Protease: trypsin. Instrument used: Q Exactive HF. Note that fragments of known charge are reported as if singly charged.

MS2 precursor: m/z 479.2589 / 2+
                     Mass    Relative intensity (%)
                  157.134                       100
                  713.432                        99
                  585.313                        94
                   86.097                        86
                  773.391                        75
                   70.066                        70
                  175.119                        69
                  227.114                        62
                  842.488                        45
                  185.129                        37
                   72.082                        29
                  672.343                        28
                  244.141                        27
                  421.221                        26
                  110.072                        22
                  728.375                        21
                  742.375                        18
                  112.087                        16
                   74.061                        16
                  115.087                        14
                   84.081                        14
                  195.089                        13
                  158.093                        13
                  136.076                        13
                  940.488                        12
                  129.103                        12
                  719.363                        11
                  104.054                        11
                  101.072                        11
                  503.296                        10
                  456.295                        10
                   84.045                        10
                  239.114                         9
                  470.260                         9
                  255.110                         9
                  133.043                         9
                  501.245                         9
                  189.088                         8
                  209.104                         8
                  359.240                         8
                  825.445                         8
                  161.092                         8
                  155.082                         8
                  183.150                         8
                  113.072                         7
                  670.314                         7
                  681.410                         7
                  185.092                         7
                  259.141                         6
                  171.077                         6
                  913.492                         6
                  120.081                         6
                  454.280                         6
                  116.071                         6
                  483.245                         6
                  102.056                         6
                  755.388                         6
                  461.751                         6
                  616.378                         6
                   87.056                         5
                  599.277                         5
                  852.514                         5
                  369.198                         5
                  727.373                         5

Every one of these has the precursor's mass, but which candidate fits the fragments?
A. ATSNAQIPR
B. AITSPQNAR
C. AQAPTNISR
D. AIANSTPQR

AITSPQNAR, labeled B.

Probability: 0.99
Fragment assignments:
m/z 70.066: immonium P
m/z 74.061: immonium T
m/z 84.045: immonium Q-17
m/z 86.097: immonium L/I
m/z 87.056: immonium N
m/z 101.072: immonium Q
m/z 112.087: immonium R-17
m/z 157.134: a(2)
m/z 158.093: y(1)-17
m/z 161.092: int. TS-28
m/z 171.077: int. TS-18
m/z 175.119: y(1)
m/z 185.092: int. SP
m/z 185.129: b(2)
m/z 189.088: int. TS
m/z 470.260: b(5)
m/z 585.313: y(5)
m/z 672.343: y(6)
m/z 755.388: y(7)-18
m/z 773.391: y(7)